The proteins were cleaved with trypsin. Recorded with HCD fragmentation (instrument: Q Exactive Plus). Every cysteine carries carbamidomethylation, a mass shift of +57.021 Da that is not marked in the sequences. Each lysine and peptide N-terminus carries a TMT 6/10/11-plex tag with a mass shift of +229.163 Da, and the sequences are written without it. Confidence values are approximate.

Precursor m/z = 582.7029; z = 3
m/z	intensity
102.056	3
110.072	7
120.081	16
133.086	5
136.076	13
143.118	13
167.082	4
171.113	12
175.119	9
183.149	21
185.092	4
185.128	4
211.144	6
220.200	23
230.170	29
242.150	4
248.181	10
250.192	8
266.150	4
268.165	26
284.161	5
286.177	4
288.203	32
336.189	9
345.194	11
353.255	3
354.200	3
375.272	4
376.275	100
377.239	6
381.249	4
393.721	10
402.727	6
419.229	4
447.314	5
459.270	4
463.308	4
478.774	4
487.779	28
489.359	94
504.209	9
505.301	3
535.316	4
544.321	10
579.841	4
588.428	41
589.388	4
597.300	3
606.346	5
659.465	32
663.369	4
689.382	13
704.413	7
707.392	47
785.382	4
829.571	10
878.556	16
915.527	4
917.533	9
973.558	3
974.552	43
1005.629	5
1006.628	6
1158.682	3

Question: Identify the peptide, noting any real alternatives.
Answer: FQTTPIGLAVLK
ID confidence: 99%

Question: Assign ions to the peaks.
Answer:
* 120.081 = immonium F
* 143.118 = int IG-CO
* 171.113 = int IG
* 183.149 = int PI-CO
* 185.128 = int LA
* 211.144 = int PI
* 230.170 = cleaved tag
* 242.150 = int GLA
* 268.165 = int PIG
* 376.275 = y1
* 377.239 = b1
* 381.249 = int PIGL
* 489.359 = y2
* 505.301 = b2
* 588.428 = y3
* 606.346 = b3
* 659.465 = y4
* 689.382 = b4-H2O
* 707.392 = b4
* 829.571 = y6
* 917.533 = b6
* 974.552 = b7
* 1158.682 = b9

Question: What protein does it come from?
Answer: Tripartite tricarboxylate transporter substrate binding protein (DQK91_02530, A0A6P1ZLY3), residues 120 to 131.

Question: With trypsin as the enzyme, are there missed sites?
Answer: No.

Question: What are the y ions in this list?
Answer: y1, y2, y3, y4 and y6.

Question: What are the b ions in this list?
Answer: b1, b2, b3, b4, b6, b7 and b9.